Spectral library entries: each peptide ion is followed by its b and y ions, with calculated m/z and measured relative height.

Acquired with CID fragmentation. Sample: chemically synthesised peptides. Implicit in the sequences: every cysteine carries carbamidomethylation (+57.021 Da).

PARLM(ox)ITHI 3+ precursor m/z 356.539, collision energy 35
(799.449 8.9) <b7>
(743.412 0.7) <y6>
(698.402 4.6) <b6>
(630.328 0.3) <y5>
(585.318 1.9) <b5>
(485.779 100.0) <y8²⁺>
(483.293 5.0) <y4>
(468.758 98.5) <b8²⁺>
(450.260 21.2) <y7²⁺>
(438.282 2.8) <b4>
(400.228 7.1) <b7²⁺>
(372.210 0.3) <y6²⁺>
(370.208 3.4) <y3>
(349.705 2.2) <b6²⁺>
(325.198 1.7) <b3>
(315.668 0.6) <y5²⁺>
(293.163 6.1) <b5²⁺>
(269.161 4.7) <y2>
(242.150 0.3) <y4²⁺>
(219.645 0.9) <b4²⁺>
(169.097 1.8) <b2>
(163.103 0.6) <b3²⁺>
(132.102 19.5) <y1>

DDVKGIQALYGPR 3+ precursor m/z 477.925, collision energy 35
(940.510 3.9) <b9>
(827.426 12.9) <b8>
(756.389 3.8) <b7>
(676.378 20.5) <y6>
(658.870 3.8) <y12²⁺>
(629.327 5.7) <b12²⁺>
(628.330 3.5) <b6>
(605.341 8.0) <y5>
(601.356 8.8) <y11²⁺>
(580.801 19.4) <b11²⁺>
(552.290 30.7) <b10²⁺>
(515.246 3.5) <b5>
(492.257 44.1) <y4>
(470.759 16.5) <b9²⁺>
(459.264 100.0) <y8²⁺>
(458.225 8.4) <b4>
(414.217 20.6) <b8²⁺>
(378.698 18.6) <b7²⁺>
(338.692 3.9) <y6²⁺>
(330.130 6.7) <b3>
(329.193 28.1) <y3>
(314.669 5.1) <b6²⁺>
(303.174 6.3) <y5²⁺>
(272.172 3.7) <y2>
(258.127 3.9) <b5²⁺>
(246.632 4.9) <y4²⁺>
(231.061 5.9) <b2>
(175.119 7.3) <y1>
(165.100 0.7) <y3²⁺>
(136.589 0.7) <y2²⁺>

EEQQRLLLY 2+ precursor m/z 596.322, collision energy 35
(1062.594 0.1) <y8>
(1010.563 10.4) <b8>
(933.552 2.1) <y7>
(897.479 38.7) <b7>
(805.493 2.1) <y6>
(784.395 8.3) <b6>
(677.434 3.4) <y5>
(671.311 4.1) <b5>
(531.801 0.2) <y8²⁺>
(521.333 3.0) <y4>
(515.210 1.1) <b4>
(505.785 100.0) <b8²⁺>
(467.279 2.3) <y7²⁺>
(449.243 15.1) <b7²⁺>
(408.249 3.5) <y3>
(392.701 1.3) <b6²⁺>
(387.151 1.0) <b3>
(295.165 29.9) <y2>
(259.092 1.1) <b2>
(182.081 6.1) <y1>

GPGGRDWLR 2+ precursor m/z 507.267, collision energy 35
(859.453 0.7) <y7>
(839.416 25.2) <b8>
(802.432 4.1) <y6>
(745.410 0.4) <y5>
(726.332 3.6) <b7>
(589.309 8.6) <y4>
(540.253 63.9) <b6>
(478.757 9.4) <y8²⁺>
(474.282 100.0) <y3>
(430.230 10.8) <y7²⁺>
(425.226 5.6) <b5>
(420.212 5.8) <b8²⁺>
(401.720 3.5) <y6²⁺>
(373.209 2.3) <y5²⁺>
(363.670 0.3) <b7²⁺>
(295.158 0.5) <y4²⁺>
(288.203 2.7) <y2>
(269.124 0.6) <b4>
(213.116 1.2) <b5²⁺>
(212.103 1.1) <b3>
(175.119 16.2) <y1>
(155.081 1.0) <b2>